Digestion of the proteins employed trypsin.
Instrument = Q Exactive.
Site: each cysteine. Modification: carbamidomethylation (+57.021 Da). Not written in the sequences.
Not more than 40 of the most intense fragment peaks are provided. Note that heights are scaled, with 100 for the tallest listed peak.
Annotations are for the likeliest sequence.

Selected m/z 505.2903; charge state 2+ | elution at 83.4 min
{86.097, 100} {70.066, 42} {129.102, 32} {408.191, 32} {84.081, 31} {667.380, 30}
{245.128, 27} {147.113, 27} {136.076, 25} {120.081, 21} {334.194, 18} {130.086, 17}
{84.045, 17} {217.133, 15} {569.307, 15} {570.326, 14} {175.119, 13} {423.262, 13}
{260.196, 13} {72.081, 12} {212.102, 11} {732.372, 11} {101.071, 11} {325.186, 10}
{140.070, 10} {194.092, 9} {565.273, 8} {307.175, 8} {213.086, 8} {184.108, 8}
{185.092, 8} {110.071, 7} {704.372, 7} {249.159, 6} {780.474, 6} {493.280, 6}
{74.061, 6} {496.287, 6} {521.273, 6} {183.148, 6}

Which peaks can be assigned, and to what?
y_1+	147.113
y_2+	260.196
y_3+	423.262
y_4+	570.326
y_5+	667.380
y_5++	334.194
y_1-H2O+	129.102
y_1-NH3+	130.086
b_2-H2O+	212.102
b_2-NH3+	213.086
b_3-H2O+	325.186
b_5-H2O+	569.307
b_6-H2O+	732.372
a_1+	101.071
p-H2O++	496.287
internal-PF-CO	217.133
internal-PF	245.128
internal-PFY	408.191
internal-LPFY	521.273
Imm-P	70.066
Imm-T	74.061
Imm-Q-NH3	84.045
Imm-K-NH3	84.081
Imm-L/I	86.097
Imm-F	120.081
Imm-Y	136.076

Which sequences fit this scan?
QTLPFYIK (confidence 99%)

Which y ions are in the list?
y1, y2, y3, y4 and y5.

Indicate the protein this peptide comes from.
CAAX prenyl protease (MEDL_49156, A0A8S3TYI6), residues 147 to 154 (shared; other genes: 1).

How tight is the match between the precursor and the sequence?
Calculated m/z 505.2895 implies an error of +1.6 ppm.